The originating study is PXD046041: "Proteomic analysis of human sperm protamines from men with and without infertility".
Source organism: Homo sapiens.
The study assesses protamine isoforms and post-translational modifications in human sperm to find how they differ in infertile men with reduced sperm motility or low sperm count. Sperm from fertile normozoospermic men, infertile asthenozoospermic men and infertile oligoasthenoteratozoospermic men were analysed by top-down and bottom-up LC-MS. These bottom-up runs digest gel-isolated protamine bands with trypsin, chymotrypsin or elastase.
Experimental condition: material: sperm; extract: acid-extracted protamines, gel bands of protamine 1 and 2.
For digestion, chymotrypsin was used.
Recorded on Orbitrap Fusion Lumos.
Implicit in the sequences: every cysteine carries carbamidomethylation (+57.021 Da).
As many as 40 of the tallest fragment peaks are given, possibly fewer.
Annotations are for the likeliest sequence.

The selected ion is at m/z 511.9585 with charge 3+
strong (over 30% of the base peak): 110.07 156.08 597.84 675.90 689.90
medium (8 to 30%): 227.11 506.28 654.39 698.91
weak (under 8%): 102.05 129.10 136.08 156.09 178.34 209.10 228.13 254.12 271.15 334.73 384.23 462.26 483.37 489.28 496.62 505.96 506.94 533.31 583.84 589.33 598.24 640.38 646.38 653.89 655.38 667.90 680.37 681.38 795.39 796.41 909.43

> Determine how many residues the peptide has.
Its length is 13 residues.

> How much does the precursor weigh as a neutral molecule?
Subtract 1.00728 from the m/z and multiply the result by 3: 1532.854 Da.

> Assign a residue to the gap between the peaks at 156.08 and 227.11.
A residue mass of 71.04, that of alanine (A), matches the observed gap of 71.03.

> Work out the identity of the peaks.
y1 +H at 156.08; y2 +A at 227.11; b2 +NR at 271.15; b6++ at 384.23; b10++ at 597.84; b11++ +I at 654.39; b12++ +A at 689.90; y2-H2O at 209.10; b2-NH3 at 254.12; b10-NH3++ at 589.33; b12-NH3++ at 681.38; prec-H2O+++ at 505.96; prec-NH3+++ at 506.28; E immonium at 102.05; H immonium at 110.07

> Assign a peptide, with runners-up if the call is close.
* NRVIQRLQGEIAH (prob. 99%)